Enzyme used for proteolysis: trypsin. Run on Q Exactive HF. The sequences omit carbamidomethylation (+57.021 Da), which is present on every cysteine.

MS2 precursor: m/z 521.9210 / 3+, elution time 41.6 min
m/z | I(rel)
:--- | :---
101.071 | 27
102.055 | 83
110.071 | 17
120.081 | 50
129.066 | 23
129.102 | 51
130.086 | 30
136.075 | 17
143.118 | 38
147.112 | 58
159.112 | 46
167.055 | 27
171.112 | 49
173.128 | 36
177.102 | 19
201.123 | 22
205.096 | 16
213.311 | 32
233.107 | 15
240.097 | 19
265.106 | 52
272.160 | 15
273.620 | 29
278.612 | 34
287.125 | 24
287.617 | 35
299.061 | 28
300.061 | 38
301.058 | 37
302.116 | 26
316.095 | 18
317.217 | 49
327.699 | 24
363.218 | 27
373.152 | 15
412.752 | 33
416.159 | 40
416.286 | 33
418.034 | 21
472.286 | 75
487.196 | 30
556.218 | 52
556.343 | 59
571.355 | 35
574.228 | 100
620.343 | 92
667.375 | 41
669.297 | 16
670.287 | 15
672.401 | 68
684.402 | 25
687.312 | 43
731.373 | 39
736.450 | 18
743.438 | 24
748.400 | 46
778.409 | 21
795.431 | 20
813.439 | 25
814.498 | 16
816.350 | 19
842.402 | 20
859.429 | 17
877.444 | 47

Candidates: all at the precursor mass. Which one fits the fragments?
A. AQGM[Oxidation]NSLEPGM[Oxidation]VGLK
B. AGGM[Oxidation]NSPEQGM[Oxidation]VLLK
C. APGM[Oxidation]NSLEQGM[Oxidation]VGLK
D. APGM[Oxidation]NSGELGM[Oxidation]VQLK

Option C: APGM[Oxidation]NSLEQGM[Oxidation]VGLK.

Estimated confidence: strong
Annotated peaks: {"101.071": "imm Q", "102.055": "imm E", "129.102": "y1-H2O", "130.086": "y1-NH3", "147.112": "y1", "159.112": "y3++", "302.116": "int PGM[Oxidation]", "317.217": "y3", "373.152": "b4", "416.159": "int PGM[Oxidation]N", "416.286": "y4", "487.196": "b5", "556.218": "b6-H2O", "556.343": "y6-CH4SO", "574.228": "b6", "620.343": "y6", "669.297": "b7-H2O", "670.287": "b7-NH3", "684.402": "y7-CH4SO", "687.312": "b7", "731.373": "y7-NH3", "748.400": "y7", "813.439": "y8-CH4SO", "816.350": "b8", "859.429": "y8-H2O", "877.444": "y8"}